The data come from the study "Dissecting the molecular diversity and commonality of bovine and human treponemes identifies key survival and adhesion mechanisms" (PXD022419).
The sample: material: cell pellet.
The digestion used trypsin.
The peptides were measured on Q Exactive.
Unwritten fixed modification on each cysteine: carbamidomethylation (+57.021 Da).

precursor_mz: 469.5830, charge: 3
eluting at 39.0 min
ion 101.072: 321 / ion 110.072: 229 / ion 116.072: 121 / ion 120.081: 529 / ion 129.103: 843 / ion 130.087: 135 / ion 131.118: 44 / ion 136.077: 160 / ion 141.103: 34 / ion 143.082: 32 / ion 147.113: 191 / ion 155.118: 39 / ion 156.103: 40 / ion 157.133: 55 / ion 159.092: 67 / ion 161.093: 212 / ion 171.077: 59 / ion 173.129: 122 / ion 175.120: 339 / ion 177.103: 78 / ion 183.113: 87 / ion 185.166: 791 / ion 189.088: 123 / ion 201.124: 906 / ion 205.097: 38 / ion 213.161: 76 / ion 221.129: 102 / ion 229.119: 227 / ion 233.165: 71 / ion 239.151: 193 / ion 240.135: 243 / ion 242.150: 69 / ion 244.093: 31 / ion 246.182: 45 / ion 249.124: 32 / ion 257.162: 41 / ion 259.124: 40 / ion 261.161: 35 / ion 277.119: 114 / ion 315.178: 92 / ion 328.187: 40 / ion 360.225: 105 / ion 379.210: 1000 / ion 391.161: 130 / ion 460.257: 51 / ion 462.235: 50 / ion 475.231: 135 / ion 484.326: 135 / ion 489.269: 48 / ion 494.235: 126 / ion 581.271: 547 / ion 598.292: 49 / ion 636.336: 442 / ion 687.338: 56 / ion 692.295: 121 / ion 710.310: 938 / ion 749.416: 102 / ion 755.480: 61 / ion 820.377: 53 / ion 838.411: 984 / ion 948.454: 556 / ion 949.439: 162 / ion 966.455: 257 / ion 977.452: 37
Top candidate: VLDIQKESDGFR - 99%
PTMs: none; Elemental formula: C61H99N17O21; Theoretical neutral mass: 1405.7201 Da; Explained intensity: 63%; Bonds covered: 9 of 11; Source protein: FAD dependent oxidoreductase (FUT82_04420, A0A0B7GTD3); Location: 172-183; Observed mass: 1405.727 Da; Residues the ladder does not order: V1-L2, G10-F11
Assignments: 379.210 y3, 838.411 y7, 710.310 y6, 201.124 internal LD-CO, 185.166 a2, 948.454 y8-H2O, 581.271 y5, 120.081 imm(F), 175.120 y1, 101.072 imm(Q), 966.455 y8, 229.119 internal LD, 949.439 y8-NH3, 475.231 y8-NH3²⁺, 494.235 y4, 692.295 y6-H2O, 177.103 internal GF-CO, 213.161 b2, 242.150 internal IQ, 257.162 internal QK, 328.187 b3, 205.097 internal GF
Likely interfering peptide: TSIFENVK, charge 2, m/z 469.25; its peaks: 147.113 y1, 189.088 b2, 246.182 y2, 360.225 y3, 489.269 y4, 636.336 y5, 749.416 y6